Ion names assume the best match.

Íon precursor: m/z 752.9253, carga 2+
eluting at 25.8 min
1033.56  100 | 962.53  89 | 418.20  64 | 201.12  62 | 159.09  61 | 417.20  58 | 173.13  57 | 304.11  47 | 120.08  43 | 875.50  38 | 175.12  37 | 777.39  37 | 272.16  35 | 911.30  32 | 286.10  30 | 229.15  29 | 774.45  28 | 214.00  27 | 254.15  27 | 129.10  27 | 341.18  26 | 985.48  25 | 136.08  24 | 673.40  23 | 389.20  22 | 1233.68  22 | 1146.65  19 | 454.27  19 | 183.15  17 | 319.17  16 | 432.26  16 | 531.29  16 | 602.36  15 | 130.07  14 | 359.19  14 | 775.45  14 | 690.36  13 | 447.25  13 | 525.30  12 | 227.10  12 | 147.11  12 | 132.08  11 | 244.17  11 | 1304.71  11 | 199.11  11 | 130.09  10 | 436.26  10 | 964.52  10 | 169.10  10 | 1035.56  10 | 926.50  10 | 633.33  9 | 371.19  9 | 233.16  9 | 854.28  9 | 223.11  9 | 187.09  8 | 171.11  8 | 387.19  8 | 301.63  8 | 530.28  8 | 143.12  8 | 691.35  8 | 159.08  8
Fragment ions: 175.12: y1, 319.17: y3, 432.26: y4, 602.36: y6, 673.40: y7, 774.45: y8, 875.50: y9, 962.53: y10, 1033.56: y11, 1146.65: y12, 1233.68: y13, 1304.71: y14, 201.12: b2, 272.16: b3, 359.19: b4, 254.15: b3-H2O, 341.18: b4-H2O, 454.27: b5-H2O, 525.30: b6-H2O, 173.13: a2, 244.17: a3, 143.12: internal AV-CO, 159.08: internal AS, 171.11: internal AV
Interpretation: SLASLASTTAAVISGR (confidence 90%)
Elemental formula: C63H113N19O23
Monoisotopic mass: 1503.8257 Da
Precursor error: +6.9 ppm
Bonds covered: 12 of 15
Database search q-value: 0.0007
Order taken from the database: S1-L2, A11-V12, S14-G15

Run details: Protease: trypsin. The instrument in this experiment was Q Exactive HF; ions were fragmented by HCD.